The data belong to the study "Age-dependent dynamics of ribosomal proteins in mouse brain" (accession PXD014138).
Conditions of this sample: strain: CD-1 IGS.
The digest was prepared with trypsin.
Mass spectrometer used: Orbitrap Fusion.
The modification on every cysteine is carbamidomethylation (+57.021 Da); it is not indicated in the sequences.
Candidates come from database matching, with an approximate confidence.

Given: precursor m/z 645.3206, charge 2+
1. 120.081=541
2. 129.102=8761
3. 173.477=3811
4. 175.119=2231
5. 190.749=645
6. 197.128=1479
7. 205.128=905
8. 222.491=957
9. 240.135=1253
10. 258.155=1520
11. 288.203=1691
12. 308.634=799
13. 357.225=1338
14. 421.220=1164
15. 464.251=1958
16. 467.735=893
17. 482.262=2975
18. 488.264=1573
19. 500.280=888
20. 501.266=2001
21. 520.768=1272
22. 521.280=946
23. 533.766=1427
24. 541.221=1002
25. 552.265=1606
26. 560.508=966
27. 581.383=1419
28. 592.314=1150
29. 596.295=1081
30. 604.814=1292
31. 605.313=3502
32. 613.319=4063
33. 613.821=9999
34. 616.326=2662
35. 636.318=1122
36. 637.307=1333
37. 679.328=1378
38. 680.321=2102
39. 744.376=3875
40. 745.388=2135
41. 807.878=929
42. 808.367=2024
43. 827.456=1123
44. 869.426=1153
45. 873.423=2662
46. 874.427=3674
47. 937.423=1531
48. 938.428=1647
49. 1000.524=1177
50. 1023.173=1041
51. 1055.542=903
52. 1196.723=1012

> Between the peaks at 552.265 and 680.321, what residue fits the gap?
The interval measures 128.056 and matches glutamine (Q), residue mass 128.059.

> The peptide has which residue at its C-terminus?
Arginine, written R.

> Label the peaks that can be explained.
175.119,y1
421.220,y3
552.265,y4
680.321,y5
808.367,y6
937.423,y7
482.262,b4
869.426,b7
258.155,y2-64
357.225,y3-64
488.264,y4-64
616.326,y5-64
873.423,y7-64
464.251,b4-18
592.314,b5-18
197.128,a2
613.319,precursor-64(2+)
636.318,precursor-18(2+)
938.428,y7 isotope

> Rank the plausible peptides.
[Gln->pyro-Glu]-QLKEQQMVM[Oxidation]R
Confidence: very high, 98%
Lower-ranked matches: none

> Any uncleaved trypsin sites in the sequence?
1: after K3.